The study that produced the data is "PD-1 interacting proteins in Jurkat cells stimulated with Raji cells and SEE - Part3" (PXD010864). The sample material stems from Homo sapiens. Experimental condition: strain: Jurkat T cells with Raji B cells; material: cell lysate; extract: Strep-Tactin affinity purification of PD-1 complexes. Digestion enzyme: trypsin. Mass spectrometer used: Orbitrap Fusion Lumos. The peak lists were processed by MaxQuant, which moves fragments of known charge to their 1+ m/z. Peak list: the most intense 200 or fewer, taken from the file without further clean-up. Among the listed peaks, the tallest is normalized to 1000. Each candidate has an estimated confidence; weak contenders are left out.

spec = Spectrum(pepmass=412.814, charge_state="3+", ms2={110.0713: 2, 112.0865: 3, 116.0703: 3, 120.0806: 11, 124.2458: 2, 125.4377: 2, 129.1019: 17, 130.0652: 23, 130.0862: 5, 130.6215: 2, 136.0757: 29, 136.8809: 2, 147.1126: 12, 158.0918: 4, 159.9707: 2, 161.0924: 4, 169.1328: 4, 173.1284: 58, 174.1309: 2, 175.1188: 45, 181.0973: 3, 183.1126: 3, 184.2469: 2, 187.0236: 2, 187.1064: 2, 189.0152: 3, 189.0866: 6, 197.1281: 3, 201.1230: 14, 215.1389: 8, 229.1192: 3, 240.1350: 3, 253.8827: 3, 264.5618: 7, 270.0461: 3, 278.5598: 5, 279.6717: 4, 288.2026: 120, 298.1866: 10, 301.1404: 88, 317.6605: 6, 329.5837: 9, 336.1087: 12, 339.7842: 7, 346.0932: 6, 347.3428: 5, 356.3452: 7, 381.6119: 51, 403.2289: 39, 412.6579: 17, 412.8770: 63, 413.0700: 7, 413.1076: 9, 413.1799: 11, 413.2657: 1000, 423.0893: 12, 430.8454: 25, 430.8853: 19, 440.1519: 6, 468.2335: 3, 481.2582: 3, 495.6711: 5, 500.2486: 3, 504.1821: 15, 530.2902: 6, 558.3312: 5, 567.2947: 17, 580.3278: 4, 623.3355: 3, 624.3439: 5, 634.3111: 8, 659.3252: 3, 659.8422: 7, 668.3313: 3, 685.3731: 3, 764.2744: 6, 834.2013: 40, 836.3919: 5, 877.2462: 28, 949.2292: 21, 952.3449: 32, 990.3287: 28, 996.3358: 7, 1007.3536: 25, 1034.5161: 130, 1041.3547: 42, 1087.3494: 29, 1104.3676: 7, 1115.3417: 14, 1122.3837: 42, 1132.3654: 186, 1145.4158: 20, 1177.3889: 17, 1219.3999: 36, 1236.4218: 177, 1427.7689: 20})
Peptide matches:
  NDQC(+57.02)YDDIR + a calcium ion in place of two protons (+37.947 Da) (site open), 90%
Source protein: Coronin-1C (CORO1C, Q9ULV4)
Observed mass: 1235.420 Da
Assigned peaks:
m/z 112.0865: immonium R-NH3
m/z 136.0757: immonium Y
m/z 158.0918: y(1)-NH3
m/z 175.1188: y(1)
m/z 288.2026: y(2)
m/z 403.2289: y(3)
m/z 440.1519: y(6)^2+
m/z 495.6711: y(7)-NH3^2+
m/z 504.1821: y(7)^2+
m/z 834.2013: b(6)
m/z 949.2292: b(7)
m/z 990.3287: y(7)-NH3
m/z 1007.3536: y(7)
m/z 1104.3676: y(8)-H2O
m/z 1122.3837: y(8)
m/z 1236.4218: precursor